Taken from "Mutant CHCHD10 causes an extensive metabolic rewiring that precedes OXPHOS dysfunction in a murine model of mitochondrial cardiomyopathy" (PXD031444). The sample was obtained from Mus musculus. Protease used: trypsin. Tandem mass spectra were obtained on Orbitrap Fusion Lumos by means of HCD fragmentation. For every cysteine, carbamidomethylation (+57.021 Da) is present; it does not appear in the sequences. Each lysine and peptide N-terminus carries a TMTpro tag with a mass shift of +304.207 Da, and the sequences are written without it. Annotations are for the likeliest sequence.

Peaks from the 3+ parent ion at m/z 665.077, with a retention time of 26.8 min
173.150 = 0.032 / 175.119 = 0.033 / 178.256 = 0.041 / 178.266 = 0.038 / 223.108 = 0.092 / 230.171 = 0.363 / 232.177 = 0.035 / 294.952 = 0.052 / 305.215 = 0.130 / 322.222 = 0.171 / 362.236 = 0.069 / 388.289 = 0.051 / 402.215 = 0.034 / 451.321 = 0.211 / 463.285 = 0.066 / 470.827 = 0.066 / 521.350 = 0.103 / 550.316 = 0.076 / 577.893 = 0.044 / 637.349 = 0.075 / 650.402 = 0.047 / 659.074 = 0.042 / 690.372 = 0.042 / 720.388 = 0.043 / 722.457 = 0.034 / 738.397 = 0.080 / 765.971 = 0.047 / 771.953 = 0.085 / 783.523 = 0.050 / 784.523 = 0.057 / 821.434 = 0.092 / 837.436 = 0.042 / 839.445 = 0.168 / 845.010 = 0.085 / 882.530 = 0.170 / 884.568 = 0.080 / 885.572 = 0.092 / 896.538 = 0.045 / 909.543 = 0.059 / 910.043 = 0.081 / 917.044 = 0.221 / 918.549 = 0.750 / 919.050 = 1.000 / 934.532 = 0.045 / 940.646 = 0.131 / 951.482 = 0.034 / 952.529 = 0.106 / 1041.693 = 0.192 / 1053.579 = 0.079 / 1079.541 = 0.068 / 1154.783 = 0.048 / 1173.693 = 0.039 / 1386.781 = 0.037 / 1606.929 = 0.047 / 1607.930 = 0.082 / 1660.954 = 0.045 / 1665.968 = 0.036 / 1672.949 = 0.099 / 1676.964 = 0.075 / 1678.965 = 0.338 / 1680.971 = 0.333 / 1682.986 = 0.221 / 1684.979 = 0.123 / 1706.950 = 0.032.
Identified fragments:
* 451.321 = y1
* 940.646 = y3
* 470.827 = y3(2+)
* 1041.693 = y4
* 521.350 = y4(2+)
* 1154.783 = y5
* 577.893 = y5(2+)
* 722.457 = y8(2+)
* 765.971 = y9(2+)
* 362.236 = b1
* 463.285 = b2
* 550.316 = b3
* 637.349 = b4
* 738.397 = b5
* 839.445 = b6
* 952.529 = b7
* 1053.579 = b8
* 771.953 = b10(2+)
* 720.388 = b5-18
* 821.434 = b6-18
* 659.074 = p-18(3+)
* 305.215 = tag ion
Proposed peptides:
- GTSSTTITGKK, near certain, 99%
Modified residues: only the fixed ones; Elemental formula: C68[13C]21H156N16[15N]6O27; Share of listed intensity explained: 27%; Cleavages seen: 9 of 10; Protein match: Plasminogen (Plg, P20918); Protein positions: 387-397; Species: Mus musculus; Neutral mass: 1992.209 Da; Stretches of unproven order: G9-K10